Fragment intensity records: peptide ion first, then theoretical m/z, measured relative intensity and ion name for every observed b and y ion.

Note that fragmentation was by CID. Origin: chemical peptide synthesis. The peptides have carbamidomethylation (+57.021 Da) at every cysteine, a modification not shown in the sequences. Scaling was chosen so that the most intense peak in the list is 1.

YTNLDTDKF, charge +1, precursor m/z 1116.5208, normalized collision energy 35
- peak_mz=379.161 int=0.22 id=b3
- peak_mz=409.208 int=0.10 id=y3
- peak_mz=492.245 int=0.36 id=b4
- peak_mz=510.256 int=0.44 id=y4
- peak_mz=607.272 int=0.54 id=b5
- peak_mz=625.283 int=0.47 id=y5
- peak_mz=708.320 int=0.40 id=b6
- peak_mz=738.367 int=0.25 id=y6
- peak_mz=823.347 int=1.00 id=b7
- peak_mz=852.410 int=0.55 id=y7
- peak_mz=951.442 int=0.68 id=b8
- peak_mz=953.457 int=0.12 id=y8

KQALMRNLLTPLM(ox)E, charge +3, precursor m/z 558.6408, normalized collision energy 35
- peak_mz=295.096 int=0.17 id=y2
- peak_mz=408.180 int=0.01 id=y3
- peak_mz=478.279 int=0.03 id=b8^2
- peak_mz=505.233 int=0.47 id=y4
- peak_mz=534.821 int=0.28 id=b9^2
- peak_mz=585.345 int=1.00 id=b10^2
- peak_mz=606.280 int=0.15 id=y5
- peak_mz=633.871 int=0.03 id=b11^2
- peak_mz=690.413 int=0.71 id=b12^2
- peak_mz=763.931 int=0.89 id=b13^2
- peak_mz=773.410 int=0.03 id=y13^2

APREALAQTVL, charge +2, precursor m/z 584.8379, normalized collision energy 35
- peak_mz=231.170 int=0.03 id=y2
- peak_mz=325.198 int=0.02 id=b3
- peak_mz=332.218 int=0.02 id=y3
- peak_mz=419.233 int=0.08 id=b8^2
- peak_mz=454.241 int=0.04 id=b4
- peak_mz=460.277 int=0.41 id=y4
- peak_mz=469.756 int=0.22 id=b9^2
- peak_mz=519.291 int=1.00 id=b10^2
- peak_mz=525.278 int=0.03 id=b5
- peak_mz=531.314 int=0.03 id=y5
- peak_mz=638.362 int=0.08 id=b6
- peak_mz=709.399 int=0.08 id=b7
- peak_mz=837.458 int=0.16 id=b8
- peak_mz=938.505 int=0.10 id=b9

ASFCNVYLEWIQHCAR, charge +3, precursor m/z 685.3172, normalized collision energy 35
- peak_mz=406.187 int=0.04 id=y3
- peak_mz=466.175 int=0.02 id=b4
- peak_mz=485.737 int=0.05 id=y7^2
- peak_mz=543.246 int=0.05 id=y4
- peak_mz=550.259 int=0.07 id=y8^2
- peak_mz=606.801 int=0.05 id=y9^2
- peak_mz=671.304 int=0.07 id=y5
- peak_mz=688.332 int=0.04 id=y10^2
- peak_mz=737.867 int=0.15 id=y11^2
- peak_mz=784.388 int=0.04 id=y6
- peak_mz=794.888 int=0.29 id=y12^2
- peak_mz=874.903 int=1.00 id=y13^2
- peak_mz=948.438 int=0.33 id=y14^2
- peak_mz=970.468 int=0.04 id=y7
- peak_mz=991.954 int=0.09 id=y15^2

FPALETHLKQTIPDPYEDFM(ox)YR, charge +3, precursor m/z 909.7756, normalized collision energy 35
- peak_mz=429.250 int=0.02 id=b4
- peak_mz=519.293 int=0.01 id=b9^2
- peak_mz=558.292 int=0.03 id=b5
- peak_mz=568.740 int=0.15 id=y8^2
- peak_mz=583.322 int=0.02 id=b10^2
- peak_mz=626.253 int=0.02 id=y9^2
- peak_mz=632.286 int=0.06 id=y4
- peak_mz=633.846 int=0.11 id=b11^2
- peak_mz=659.340 int=0.04 id=b6
- peak_mz=674.779 int=0.21 id=y10^2
- peak_mz=690.388 int=1.00 id=b12^2
- peak_mz=731.321 int=0.05 id=y11^2
- peak_mz=738.914 int=0.05 id=b13^2
- peak_mz=747.313 int=0.04 id=y5
- peak_mz=781.845 int=0.01 id=y12^2
- peak_mz=796.399 int=0.37 id=b7
- peak_mz=844.954 int=0.02 id=b15^2
- peak_mz=845.875 int=0.07 id=y13^2
- peak_mz=876.356 int=0.08 id=y6
- peak_mz=926.486 int=0.02 id=b16^2
- peak_mz=966.464 int=0.02 id=y15^2
- peak_mz=1034.994 int=0.02 id=y16^2
- peak_mz=1037.578 int=0.04 id=b9
- peak_mz=1039.419 int=0.04 id=y7
- peak_mz=1048.520 int=0.07 id=b18^2
- peak_mz=1085.517 int=0.04 id=y17^2
- peak_mz=1136.472 int=0.43 id=y8
- peak_mz=1150.039 int=0.02 id=y18^2
- peak_mz=1165.636 int=0.02 id=b10
- peak_mz=1195.572 int=0.01 id=b20^2
- peak_mz=1206.581 int=0.02 id=y19^2
- peak_mz=1242.099 int=0.03 id=y20^2
- peak_mz=1251.499 int=0.08 id=y9
- peak_mz=1266.684 int=0.02 id=b11
- peak_mz=1277.104 int=0.02 id=b21^2
- peak_mz=1348.551 int=0.70 id=y10
- peak_mz=1379.768 int=0.20 id=b12
- peak_mz=1461.635 int=0.02 id=y11
- peak_mz=1591.848 int=0.01 id=b14

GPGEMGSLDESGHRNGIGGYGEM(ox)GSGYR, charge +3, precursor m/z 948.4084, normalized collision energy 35
- peak_mz=341.146 int=0.07 id=b4
- peak_mz=472.186 int=0.04 id=b5
- peak_mz=529.208 int=0.02 id=b6
- peak_mz=616.240 int=0.02 id=b7
- peak_mz=686.293 int=0.07 id=y6
- peak_mz=705.807 int=0.07 id=b14^2
- peak_mz=729.324 int=0.02 id=b8
- peak_mz=762.828 int=0.02 id=b15^2
- peak_mz=791.339 int=0.11 id=b16^2
- peak_mz=795.360 int=0.16 id=y15^2
- peak_mz=844.351 int=0.16 id=b9
- peak_mz=847.881 int=0.33 id=b17^2
- peak_mz=863.889 int=0.13 id=y16^2
- peak_mz=872.357 int=0.16 id=y8
- peak_mz=876.392 int=0.16 id=b18^2
- peak_mz=892.400 int=0.22 id=y17^2
- peak_mz=904.903 int=0.18 id=b19^2
- peak_mz=935.916 int=0.22 id=y18^2
- peak_mz=986.434 int=0.11 id=b20^2
- peak_mz=1000.437 int=0.53 id=y19^2
- peak_mz=1014.945 int=0.02 id=b21^2
- peak_mz=1035.420 int=0.04 id=y9
- peak_mz=1057.951 int=0.38 id=y20^2
- peak_mz=1060.425 int=0.02 id=b11
- peak_mz=1079.466 int=0.07 id=b22^2
- peak_mz=1092.442 int=0.07 id=y10
- peak_mz=1114.493 int=0.24 id=y21^2
- peak_mz=1117.447 int=0.02 id=b12
- peak_mz=1149.463 int=0.24 id=y11
- peak_mz=1158.009 int=0.29 id=y22^2
- peak_mz=1186.520 int=1.00 id=y23^2
- peak_mz=1252.040 int=0.71 id=y24^2
- peak_mz=1253.521 int=0.44 id=b26^2
- peak_mz=1254.505 int=0.09 id=b13
- peak_mz=1316.561 int=0.09 id=y25^2
- peak_mz=1319.568 int=0.04 id=y13
- peak_mz=1345.072 int=0.22 id=y26^2
- peak_mz=1433.611 int=0.04 id=y14

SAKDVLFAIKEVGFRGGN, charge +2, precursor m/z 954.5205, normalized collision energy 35
- peak_mz=287.171 int=0.02 id=b3
- peak_mz=402.198 int=0.17 id=b4
- peak_mz=403.205 int=0.05 id=y4
- peak_mz=473.274 int=0.04 id=b9^2
- peak_mz=501.267 int=0.15 id=b5
- peak_mz=537.321 int=0.01 id=b10^2
- peak_mz=538.796 int=0.01 id=y10^2
- peak_mz=550.273 int=0.07 id=y5
- peak_mz=574.315 int=0.02 id=y11^2
- peak_mz=607.295 int=0.33 id=y6
- peak_mz=614.351 int=0.26 id=b6
- peak_mz=647.849 int=0.04 id=y12^2
- peak_mz=651.377 int=0.01 id=b12^2
- peak_mz=679.888 int=0.02 id=b13^2
- peak_mz=704.391 int=0.04 id=y13^2
- peak_mz=706.363 int=0.35 id=y7
- peak_mz=753.422 int=0.16 id=b14^2
- peak_mz=761.419 int=0.30 id=b7
- peak_mz=811.438 int=0.21 id=y15^2
- peak_mz=831.472 int=0.52 id=b15^2
- peak_mz=832.456 int=0.38 id=b8
- peak_mz=835.406 int=0.57 id=y8
- peak_mz=859.983 int=0.07 id=b16^2
- peak_mz=875.486 int=0.14 id=y16^2
- peak_mz=888.494 int=0.34 id=b17^2
- peak_mz=911.005 int=0.09 id=y17^2
- peak_mz=945.540 int=1.00 id=b9
- peak_mz=963.501 int=0.47 id=y9
- peak_mz=1073.635 int=0.17 id=b10
- peak_mz=1076.585 int=0.52 id=y10
- peak_mz=1147.622 int=0.68 id=y11
- peak_mz=1202.678 int=0.21 id=b11
- peak_mz=1294.690 int=0.73 id=y12
- peak_mz=1301.746 int=0.42 id=b12
- peak_mz=1358.768 int=0.08 id=b13
- peak_mz=1407.774 int=0.38 id=y13
- peak_mz=1505.836 int=0.07 id=b14
- peak_mz=1506.843 int=0.16 id=y14
- peak_mz=1621.870 int=0.07 id=y15
- peak_mz=1661.937 int=0.03 id=b15